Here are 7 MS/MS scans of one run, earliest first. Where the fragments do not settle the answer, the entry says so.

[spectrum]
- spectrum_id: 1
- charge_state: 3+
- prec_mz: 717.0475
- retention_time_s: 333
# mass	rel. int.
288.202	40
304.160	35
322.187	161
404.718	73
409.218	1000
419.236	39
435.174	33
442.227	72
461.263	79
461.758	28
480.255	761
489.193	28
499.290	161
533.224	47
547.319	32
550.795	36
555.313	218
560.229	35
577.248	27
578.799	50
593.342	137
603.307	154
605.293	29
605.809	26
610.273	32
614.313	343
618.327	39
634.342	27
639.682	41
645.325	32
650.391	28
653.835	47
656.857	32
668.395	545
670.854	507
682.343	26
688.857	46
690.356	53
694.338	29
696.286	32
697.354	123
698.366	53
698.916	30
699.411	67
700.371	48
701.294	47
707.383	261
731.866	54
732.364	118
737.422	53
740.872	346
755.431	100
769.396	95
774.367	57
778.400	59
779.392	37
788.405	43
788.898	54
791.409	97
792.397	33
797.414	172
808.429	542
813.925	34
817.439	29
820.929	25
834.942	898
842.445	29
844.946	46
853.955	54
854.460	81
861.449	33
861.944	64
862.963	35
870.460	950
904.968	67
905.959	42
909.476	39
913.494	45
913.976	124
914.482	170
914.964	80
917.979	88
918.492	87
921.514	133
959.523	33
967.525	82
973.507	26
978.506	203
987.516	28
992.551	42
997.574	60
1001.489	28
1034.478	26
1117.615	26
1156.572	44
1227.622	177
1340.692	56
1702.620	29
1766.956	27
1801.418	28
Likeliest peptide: VDVGALISSADQAITNLASFR selected as M+1 [99%]
Assignments: 409.218 [y3], 480.255 [y4], 668.395 [b7], 808.429 [y7], 740.872 [y14^2+], 707.383 [y6], 555.313 [b6], 1227.622 [b13], 797.414 [y15^2+], 322.187 [y2], 593.342 [y5], 921.514 [y8], 697.354 [y13^2+], 732.364 [y14-17^2+], 755.431 [b8], 791.409 [y7-17], 917.979 [y18^2+], 967.525 [y19^2+], 854.460 [y16^2+ M+1], 461.263 [y8^2+], 404.718 [y7^2+], 442.227 [b5], 1340.692 [b14], 853.955 [y16^2+], 788.898 [y15-17^2+], 731.866 [y14-18^2+], 690.356 [y6-17], 737.422 [b8-18], 653.835 [y12^2+], 844.946 [y16-18^2+], 913.494 [b10], 1156.572 [b12], 788.405 [y15-18^2+], 992.551 [y9], 909.476 [y18-17^2+], 618.327 [y11^2+], 645.325 [y12-17^2+], 650.391 [b7-18]

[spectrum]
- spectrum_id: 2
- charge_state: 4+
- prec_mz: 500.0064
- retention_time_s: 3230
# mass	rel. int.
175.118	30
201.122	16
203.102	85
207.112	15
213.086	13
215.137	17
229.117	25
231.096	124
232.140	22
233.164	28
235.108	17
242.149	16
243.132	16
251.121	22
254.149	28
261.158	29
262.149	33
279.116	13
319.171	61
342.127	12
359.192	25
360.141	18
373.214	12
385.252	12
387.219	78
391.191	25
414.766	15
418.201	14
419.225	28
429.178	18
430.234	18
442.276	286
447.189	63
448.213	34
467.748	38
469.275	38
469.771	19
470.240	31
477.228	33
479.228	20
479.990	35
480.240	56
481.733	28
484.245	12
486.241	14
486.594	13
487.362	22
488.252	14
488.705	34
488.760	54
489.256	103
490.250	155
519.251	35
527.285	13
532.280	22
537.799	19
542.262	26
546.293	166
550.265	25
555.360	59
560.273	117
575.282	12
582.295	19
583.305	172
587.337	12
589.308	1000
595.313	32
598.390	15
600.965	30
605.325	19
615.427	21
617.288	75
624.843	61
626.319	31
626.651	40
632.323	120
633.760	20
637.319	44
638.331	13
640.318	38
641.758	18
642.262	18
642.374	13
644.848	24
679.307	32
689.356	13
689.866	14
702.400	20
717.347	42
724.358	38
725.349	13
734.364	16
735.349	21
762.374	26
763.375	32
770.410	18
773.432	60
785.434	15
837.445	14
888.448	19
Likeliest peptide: TEEGYKVDMDNVQIVKK selected as M+1 [99%]
Assignments: 589.308 [y15^3+], 546.293 [y14^3+], 231.096 [b2], 632.323 [y16^3+], 203.102 [a2], 595.313 [y10^2+], 644.848 [y11^2+], 487.362 [y4], 537.799 [y9^2+], 360.141 [b3], 642.262 [b11^2+ M+1], 430.234 [y11^3+], 641.758 [b11^2+], 598.390 [y5-17], 414.766 [y7^2+], 213.086 [b2-18], 527.285 [y13^3+], 342.127 [b3-18]

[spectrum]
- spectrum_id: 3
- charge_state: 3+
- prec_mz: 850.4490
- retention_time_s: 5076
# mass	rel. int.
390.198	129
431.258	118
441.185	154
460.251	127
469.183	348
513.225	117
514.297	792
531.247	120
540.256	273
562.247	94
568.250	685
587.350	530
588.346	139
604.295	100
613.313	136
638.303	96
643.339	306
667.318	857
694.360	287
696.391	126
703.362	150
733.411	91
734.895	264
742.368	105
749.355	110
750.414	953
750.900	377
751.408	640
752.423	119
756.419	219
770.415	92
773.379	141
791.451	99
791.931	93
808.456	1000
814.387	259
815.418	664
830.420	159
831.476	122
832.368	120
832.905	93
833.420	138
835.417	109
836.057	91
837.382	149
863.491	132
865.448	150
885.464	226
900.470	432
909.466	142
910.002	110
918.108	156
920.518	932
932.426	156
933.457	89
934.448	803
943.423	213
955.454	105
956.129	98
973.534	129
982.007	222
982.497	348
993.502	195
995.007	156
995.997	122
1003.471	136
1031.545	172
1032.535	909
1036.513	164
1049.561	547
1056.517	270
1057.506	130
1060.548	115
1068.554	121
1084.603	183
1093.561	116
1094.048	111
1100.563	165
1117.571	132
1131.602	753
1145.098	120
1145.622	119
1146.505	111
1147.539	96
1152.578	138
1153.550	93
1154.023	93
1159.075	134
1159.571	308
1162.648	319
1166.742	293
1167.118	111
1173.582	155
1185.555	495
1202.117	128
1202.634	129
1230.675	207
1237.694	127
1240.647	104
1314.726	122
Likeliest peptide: IFQ[Deamidated]VDKSN[Deamidated]PDKILEGIYGVNVAK [98%]
Assignments: 808.456 [y15^2+], 750.414 [y7], 920.518 [y9], 1032.535 [y10-17], 934.448 [b8], 815.418 [b14^2+], 751.408 [y14-17^2+], 1049.561 [y10], 587.350 [y6], 900.470 [b16^2+], 750.900 [b13^2+], 1162.648 [y11], 694.360 [b12^2+], 982.007 [b17^2+], 1031.545 [y10-18], 863.491 [y8], 390.198 [b3], 973.534 [y18^2+], 1202.117 [b22^2+], 696.391 [PDKILE internal], 1145.098 [y21^2+], 1145.622 [y11-17], 431.258 [y4], 835.417 [b15-17^2+], 604.295 [b5]

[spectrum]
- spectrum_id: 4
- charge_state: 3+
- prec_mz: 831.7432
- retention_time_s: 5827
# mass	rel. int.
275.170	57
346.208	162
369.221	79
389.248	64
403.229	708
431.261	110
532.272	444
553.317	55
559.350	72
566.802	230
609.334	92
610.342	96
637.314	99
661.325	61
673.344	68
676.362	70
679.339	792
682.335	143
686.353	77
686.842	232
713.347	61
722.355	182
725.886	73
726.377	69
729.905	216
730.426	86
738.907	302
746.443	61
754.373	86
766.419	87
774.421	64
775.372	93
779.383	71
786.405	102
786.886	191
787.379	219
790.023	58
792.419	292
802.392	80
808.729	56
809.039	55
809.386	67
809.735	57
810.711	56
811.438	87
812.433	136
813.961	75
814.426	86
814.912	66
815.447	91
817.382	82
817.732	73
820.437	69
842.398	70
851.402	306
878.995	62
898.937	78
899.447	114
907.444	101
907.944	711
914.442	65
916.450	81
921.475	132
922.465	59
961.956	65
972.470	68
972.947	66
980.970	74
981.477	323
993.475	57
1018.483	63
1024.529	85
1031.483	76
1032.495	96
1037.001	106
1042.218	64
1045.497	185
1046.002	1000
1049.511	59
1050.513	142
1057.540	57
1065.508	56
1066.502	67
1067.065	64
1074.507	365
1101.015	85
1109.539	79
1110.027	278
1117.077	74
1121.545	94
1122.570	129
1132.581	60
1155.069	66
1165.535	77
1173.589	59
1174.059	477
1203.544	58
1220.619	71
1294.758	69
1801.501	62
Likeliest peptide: EMLRESGLDLQ[Deamidated]VAEELFEGAQK [95%]
Assignments: 1046.002 [b18^2+], 679.339 [y6], 907.944 [b16^2+], 403.229 [y4], 1174.059 [b21^2+], 532.272 [y5], 1074.507 [b19^2+], 981.477 [b17^2+], 851.402 [b15^2+], 792.419 [y7], 1110.027 [b20^2+], 686.842 [b12^2+], 786.886 [b14^2+], 722.355 [b13^2+], 346.208 [y3], 1050.513 [y9], 921.475 [y8], 1037.001 [b18-18^2+], 637.314 [b11^2+], 1032.495 [y9-18], 1121.545 [y10], 1101.015 [b20-18^2+], 916.450 [b8], 898.937 [b16-18^2+], 1165.535 [b21-17^2+], 1031.483 [b9], 1117.077 [y20^2+], 1220.619 [y11], 842.398 [b15-18^2+], 972.470 [b17-18^2+], 774.421 [y7-18], 713.347 [b13-18^2+], 661.325 [y6-18], 1173.589 [y21-18^2+], 275.170 [y2], 1065.508 [b19-18^2+]

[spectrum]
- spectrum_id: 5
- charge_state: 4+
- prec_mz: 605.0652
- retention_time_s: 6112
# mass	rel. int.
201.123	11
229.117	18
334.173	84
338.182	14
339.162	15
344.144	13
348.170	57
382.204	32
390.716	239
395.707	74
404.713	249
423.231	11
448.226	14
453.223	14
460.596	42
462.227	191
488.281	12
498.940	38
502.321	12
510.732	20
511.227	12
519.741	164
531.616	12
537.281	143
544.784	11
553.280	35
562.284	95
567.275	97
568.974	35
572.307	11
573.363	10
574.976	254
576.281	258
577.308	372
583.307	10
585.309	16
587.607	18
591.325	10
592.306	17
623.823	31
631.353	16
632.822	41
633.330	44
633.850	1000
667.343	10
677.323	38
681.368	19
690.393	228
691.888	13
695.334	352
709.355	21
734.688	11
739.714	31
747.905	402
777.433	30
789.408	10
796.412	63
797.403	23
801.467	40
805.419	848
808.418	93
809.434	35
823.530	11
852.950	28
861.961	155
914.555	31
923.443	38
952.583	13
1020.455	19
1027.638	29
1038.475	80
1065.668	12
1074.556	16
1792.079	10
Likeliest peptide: SIHQ[Deamidated]EVLDDLLDSAYSEIIKK [80%]
Assignments: 633.850 [y11^2+], 805.419 [y14^2+], 747.905 [y13^2+], 577.308 [y10^2+], 695.334 [b6], 576.281 [b10^2+], 574.976 [y15^3+], 404.713 [b7^2+], 690.393 [y12^2+], 462.227 [b8^2+], 519.741 [b9^2+], 861.961 [y15^2+], 537.281 [y14^3+], 567.275 [b10-18^2+], 808.418 [b7], 1038.475 [b9], 395.707 [b7-18^2+], 796.412 [y14-18^2+], 348.170 [b6^2+], 460.596 [y12^3+], 632.822 [b11^2+], 677.323 [b6-18], 923.443 [b8], 498.940 [y13^3+], 623.823 [b11-18^2+], 739.714 [y19^3+], 852.950 [y15-18^2+], 510.732 [b9-18^2+], 1020.455 [b9-18], 229.117 [EV internal], 339.162 [b6-18^2+], 338.182 [b3], 453.223 [b8-18^2+], 344.144 [LDD internal], 511.227 [b9-17^2+], 201.123 [b2], 667.343 [a6], 583.307 [y20^4+]

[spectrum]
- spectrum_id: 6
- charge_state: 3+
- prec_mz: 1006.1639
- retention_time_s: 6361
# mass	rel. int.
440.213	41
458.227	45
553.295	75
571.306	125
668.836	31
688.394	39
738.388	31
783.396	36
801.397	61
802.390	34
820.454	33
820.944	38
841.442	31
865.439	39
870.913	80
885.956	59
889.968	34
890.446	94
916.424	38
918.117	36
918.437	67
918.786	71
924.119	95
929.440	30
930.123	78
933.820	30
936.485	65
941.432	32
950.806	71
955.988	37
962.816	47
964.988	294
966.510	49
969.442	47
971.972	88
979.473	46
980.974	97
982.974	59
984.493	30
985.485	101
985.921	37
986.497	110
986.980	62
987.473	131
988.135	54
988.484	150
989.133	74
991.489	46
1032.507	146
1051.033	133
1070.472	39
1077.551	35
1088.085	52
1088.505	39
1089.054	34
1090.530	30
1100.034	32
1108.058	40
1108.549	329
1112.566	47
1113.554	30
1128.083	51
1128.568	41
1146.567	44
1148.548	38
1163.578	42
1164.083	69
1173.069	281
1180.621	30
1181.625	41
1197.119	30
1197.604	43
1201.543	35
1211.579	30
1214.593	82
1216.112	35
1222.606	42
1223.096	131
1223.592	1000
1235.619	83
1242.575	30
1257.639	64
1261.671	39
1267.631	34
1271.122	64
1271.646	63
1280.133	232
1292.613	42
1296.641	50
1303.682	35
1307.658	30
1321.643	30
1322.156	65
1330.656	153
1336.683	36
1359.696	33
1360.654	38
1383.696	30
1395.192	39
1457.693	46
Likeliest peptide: IDQTLTQ[Deamidated]DATGTMSYLQ[Deamidated]FEALGLDRVK [90%]
Assignments: 1223.592 [y22^2+], 1108.549 [y20^2+], 964.988 [y17^2+], 1173.069 [y21^2+], 1280.133 [y23^2+], 1330.656 [y24^2+], 1051.033 [y19^2+], 571.306 [b5], 1214.593 [y22-18^2+], 930.123 [y25^3+], 553.295 [b5-18], 1322.156 [y24-17^2+], 936.485 [y16^2+], 1271.122 [y23-18^2+], 801.397 [b7], 885.956 [y15^2+], 969.442 [b9-18], 458.227 [b4], 440.213 [b4-18], 1088.505 [b10], 916.424 [b8], 955.988 [y17-18^2+], 783.396 [b7-18], 1100.034 [y20-17^2+], 1321.643 [y24-18^2+]

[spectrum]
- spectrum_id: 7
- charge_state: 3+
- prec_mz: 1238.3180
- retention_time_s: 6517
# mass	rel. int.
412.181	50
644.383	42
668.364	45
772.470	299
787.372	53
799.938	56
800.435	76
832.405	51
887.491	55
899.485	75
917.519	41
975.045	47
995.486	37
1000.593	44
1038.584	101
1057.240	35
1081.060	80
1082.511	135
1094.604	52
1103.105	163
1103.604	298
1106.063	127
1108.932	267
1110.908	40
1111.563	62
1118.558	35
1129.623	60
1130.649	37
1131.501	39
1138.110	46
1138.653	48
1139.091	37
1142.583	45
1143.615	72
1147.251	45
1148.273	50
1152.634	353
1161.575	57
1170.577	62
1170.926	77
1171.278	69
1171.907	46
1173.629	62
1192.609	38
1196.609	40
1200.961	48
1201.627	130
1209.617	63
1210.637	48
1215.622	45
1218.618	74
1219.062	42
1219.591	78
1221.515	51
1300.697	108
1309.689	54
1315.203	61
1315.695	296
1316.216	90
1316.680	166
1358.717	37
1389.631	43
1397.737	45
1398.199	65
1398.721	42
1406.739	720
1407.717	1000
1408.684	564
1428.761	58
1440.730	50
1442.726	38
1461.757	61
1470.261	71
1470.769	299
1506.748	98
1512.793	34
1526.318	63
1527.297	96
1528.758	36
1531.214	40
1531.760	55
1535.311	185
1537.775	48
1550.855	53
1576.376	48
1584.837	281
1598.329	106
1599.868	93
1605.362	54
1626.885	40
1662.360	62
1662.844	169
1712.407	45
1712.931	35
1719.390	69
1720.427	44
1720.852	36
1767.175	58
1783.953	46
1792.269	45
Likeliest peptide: ISADGVVEKPDVVGAIFGQTEGLLGEELDLRDLQK selected as M+2 [99%]
Assignments: 1406.739 [y26^2+], 772.470 [y6], 1470.769 [y27^2+], 1315.695 [y11], 1584.837 [y29^2+], 1535.311 [y28^2+], 1201.627 [y22^2+], 1300.697 [y24^2+], 1081.060 [y19^2+], 800.435 [y14^2+ M+1], 899.485 [b9], 1218.618 [b25-17^2+], 1470.261 [b29^2+], 1526.318 [y28-18^2+], 1662.360 [b32^2+], 1111.563 [b11], 1461.757 [b29-17^2+], 1129.623 [y9], 1428.761 [y12], 799.938 [y14^2+], 887.491 [y7], 1309.689 [b13], 1550.855 [b16], 1210.637 [b12], 1397.737 [y26-18^2+], 1000.593 [y8], 1720.427 [y32^2+], 1192.609 [b12-18]

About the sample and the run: Digestion: trypsin. For these measurements the instrument was LTQ Orbitrap Velos and fragmentation was done by CID.